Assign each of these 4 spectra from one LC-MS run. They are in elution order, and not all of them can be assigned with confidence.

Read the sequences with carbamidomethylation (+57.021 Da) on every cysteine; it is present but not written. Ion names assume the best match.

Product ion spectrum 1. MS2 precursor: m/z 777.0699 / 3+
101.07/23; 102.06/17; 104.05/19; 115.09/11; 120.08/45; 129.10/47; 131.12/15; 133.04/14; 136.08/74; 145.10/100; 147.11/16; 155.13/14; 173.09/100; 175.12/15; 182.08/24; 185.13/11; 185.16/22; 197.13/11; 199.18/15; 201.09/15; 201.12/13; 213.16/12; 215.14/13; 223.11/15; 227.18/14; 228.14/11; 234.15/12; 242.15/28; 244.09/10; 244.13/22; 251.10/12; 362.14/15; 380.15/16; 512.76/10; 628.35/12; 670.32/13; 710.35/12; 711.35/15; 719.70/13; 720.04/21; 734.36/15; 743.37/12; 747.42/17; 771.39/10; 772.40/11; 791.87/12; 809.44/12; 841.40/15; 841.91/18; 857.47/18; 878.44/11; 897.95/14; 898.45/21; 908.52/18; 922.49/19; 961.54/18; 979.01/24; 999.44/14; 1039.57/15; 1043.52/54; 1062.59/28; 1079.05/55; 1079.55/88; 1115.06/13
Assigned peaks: imm E = 102.06; imm M = 104.05; imm F = 120.08; y1-H2O = 129.10; imm Y = 136.08; a2 = 145.10; y1 = 147.11; b2 = 173.09; VL-CO internal = 185.16; AE internal = 201.09; VL internal = 213.16; y2 = 234.15; EN internal = 244.09; b3 = 244.13; y6 = 670.32; y19+++ = 719.70; y19+++ 13C = 720.04; precursor-NH3+++ = 771.39; y15++ = 857.47; y17++ = 979.01; y9 = 999.44; y18++ = 1043.52; y19++ = 1079.05; y19++ 13C = 1079.55
Candidate: TAAENEFVVLKKDVDAAYMSK (0.90)
Residues the ladder does not order: T1-A2, N5-E6, F7-K12, D13-D15, A16-M19

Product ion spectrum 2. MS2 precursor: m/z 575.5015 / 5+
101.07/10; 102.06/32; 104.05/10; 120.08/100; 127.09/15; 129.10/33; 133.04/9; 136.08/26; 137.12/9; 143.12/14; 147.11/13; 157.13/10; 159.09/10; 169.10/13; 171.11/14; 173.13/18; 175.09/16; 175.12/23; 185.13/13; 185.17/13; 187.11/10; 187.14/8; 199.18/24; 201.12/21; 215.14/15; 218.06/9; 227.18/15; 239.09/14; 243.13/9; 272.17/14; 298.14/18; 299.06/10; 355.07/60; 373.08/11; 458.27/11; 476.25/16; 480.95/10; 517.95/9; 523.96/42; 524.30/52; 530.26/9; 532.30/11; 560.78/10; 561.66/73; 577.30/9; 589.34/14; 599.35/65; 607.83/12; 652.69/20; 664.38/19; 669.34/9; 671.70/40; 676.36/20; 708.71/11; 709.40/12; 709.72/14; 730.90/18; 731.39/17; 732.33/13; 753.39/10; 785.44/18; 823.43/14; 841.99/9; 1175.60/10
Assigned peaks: imm E = 102.06; imm M = 104.05; imm C(cam) = 133.04; a2 = 175.09; y1 = 175.12; y12+++ = 480.95; y13+++ = 523.96; y13+++ 13C = 524.30; y14+++ = 561.66; y15+++ = 599.35; y10++ = 607.83; y16+++ = 652.69; y11++ = 664.38; y17+++ = 671.70; y13++ = 785.44; y14++ = 841.99
Candidate: AMKGAGTDEGCLIEILASRTPEEIRR (0.90)
Residues the ladder does not order: A1-E9, A17-R25

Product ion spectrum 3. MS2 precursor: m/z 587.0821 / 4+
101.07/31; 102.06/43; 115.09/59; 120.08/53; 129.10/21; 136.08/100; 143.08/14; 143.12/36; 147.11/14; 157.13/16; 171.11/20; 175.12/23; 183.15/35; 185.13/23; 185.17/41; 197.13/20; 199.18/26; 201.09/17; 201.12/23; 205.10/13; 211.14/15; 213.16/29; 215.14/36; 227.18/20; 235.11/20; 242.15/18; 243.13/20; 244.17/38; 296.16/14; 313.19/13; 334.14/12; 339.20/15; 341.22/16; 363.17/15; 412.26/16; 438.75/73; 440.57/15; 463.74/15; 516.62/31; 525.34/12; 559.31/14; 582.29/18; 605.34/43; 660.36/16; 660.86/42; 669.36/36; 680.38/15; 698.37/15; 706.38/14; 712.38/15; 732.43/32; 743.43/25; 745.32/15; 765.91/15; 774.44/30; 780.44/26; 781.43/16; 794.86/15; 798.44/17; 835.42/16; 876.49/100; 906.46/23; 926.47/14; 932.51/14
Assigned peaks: imm Q = 101.07; imm E = 102.06; imm Y = 136.08; LG-CO internal = 143.12; AL-CO internal = 157.13; LG internal = 171.11; y1 = 175.12; PI-CO internal = 183.15; AL internal = 185.13; a2 = 185.17; VP internal = 197.13; PI internal = 211.14; b2 = 213.16; YA internal = 235.11; LQ internal = 242.15; LQA internal = 313.19; PIQ internal = 339.20; b3 = 341.22; QYA internal = 363.17; b4 = 412.26; y7++ = 438.75; y13+++ = 516.62; b5 = 525.34; y10++ = 605.34; y11-H2O++ = 660.36; y11-NH3++ = 660.86; y11++ = 669.36; y5 = 680.38; y13++ = 774.44; b8 = 798.44; y7 = 876.49
Candidate: VLQALGSEPIQYAVPVVKYDR (0.99)
Residues the ladder does not order: V1-L2, G6-E8, P9-I10, Y12-V14, P15-V16, V17-D20

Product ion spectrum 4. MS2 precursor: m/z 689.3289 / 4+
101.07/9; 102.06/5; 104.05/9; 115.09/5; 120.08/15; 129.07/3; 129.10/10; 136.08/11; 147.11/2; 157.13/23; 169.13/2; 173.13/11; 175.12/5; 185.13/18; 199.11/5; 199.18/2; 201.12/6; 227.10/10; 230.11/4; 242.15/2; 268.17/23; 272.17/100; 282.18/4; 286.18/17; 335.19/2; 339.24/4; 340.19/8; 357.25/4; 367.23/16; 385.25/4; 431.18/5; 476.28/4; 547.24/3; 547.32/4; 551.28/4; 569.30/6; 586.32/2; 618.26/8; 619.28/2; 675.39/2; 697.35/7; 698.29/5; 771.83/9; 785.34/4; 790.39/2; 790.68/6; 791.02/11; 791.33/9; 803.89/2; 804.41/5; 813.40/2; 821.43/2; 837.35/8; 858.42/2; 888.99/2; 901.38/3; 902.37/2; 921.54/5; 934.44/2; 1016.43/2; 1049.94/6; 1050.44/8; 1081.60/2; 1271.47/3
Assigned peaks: imm Q = 101.07; imm E = 102.06; imm M = 104.05; imm F = 120.08; a2 = 157.13; TV-CO internal = 173.13; y1 = 175.12; b2 = 185.13; PE-CO internal = 199.11; TV internal = 201.12; PE internal = 227.10; TQ internal = 230.11; b3-H2O = 268.17; y2 = 272.17; b3 = 286.18; PEL internal = 340.19; a4 = 357.25; b4-H2O = 367.23; b4 = 385.25; y4 = 547.24; PELTQ internal = 569.30; y5 = 618.26; PELTQQ internal = 697.35; y12++ = 698.29; y13++ = 771.83; y20+++ = 790.68; y20+++ 13C = 791.02; y14++ = 837.35; y15++ = 901.38; b10 = 1081.60
Candidate: ALTVPELTQQMFDSKNMMAACDPR (0.30); ALTVPELTQQMFDAKNM(ox)MAACDPR (0.30); ALTVPELTQQMFDAKNMM(ox)AACDPR (0.25)

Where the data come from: Species of origin: Homo sapiens. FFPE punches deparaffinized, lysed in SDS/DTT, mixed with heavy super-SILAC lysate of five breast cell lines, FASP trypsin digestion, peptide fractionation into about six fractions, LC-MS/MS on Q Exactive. Sample conditions: material: breast tumour tissue (FFPE) spiked with super-SILAC mix. Proteins were subjected to digestion with trypsin. Ion dissociation was performed by HCD.